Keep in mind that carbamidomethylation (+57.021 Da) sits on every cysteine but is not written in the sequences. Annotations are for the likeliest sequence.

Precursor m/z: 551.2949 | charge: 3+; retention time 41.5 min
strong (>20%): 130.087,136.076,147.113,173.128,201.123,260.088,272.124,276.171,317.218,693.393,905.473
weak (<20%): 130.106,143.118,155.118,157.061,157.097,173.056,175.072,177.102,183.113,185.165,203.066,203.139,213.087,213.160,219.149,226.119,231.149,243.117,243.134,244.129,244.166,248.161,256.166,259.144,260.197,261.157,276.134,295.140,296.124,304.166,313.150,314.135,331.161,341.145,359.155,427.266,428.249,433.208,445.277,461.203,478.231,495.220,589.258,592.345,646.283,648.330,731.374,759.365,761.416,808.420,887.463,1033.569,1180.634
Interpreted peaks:
- y1 +K, 147.113
- y2 +L, 260.197
- y3 +G, 317.218
- y4 +Q, 445.277
- y5 +F, 592.345
- y6 +T, 693.393
- y7 +D, 808.420
- y8 +P, 905.473
- y9 +K, 1033.569
- y10 +F, 1180.634
- b2 +LS, 201.123
- y1-NH3, 130.087
- y4-H2O, 427.266
- y4-NH3, 428.249
- y8-H2O, 887.463
- b2-H2O, 183.113
- a2, 173.128
- int. GV, 157.097
- int. DG, 173.056
- int. SD-CO, 175.072
- int. SD, 203.066
- int. PD, 213.087
- int. SDG, 260.088
- int. DGV, 272.124
- int. FQ, 276.134
- int. FK, 276.171
- int. PDT-H2O, 296.124
- int. GVF, 304.166
- int. PDT, 314.135
- int. SDGV, 359.155
- int. PDTF, 461.203
- int. PDTFQ, 589.258
- int. PDTFQG, 646.283
Sequences that fit:
1) LSDGVFKPDTFQGLK (99%)
Modifications: none
Precursor error: +0.7 ppm
Explained intensity: 70%
Bond coverage: 11 of 14
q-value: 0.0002
Neutral mass: 1650.863 Da
Order not fixed by the main ion series: L1-S2, D3-V5

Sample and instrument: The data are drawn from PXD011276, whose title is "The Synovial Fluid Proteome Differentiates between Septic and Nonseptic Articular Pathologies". Taxon: Equus caballus. The sample: material: synovial fluid; health: healthy; collection: post mortem, abattoir; extract: ProteoMiner low-abundance protein enrichment, on-bead tryptic digest. Protein digestion was performed with trypsin. Spectrometer: Q Exactive.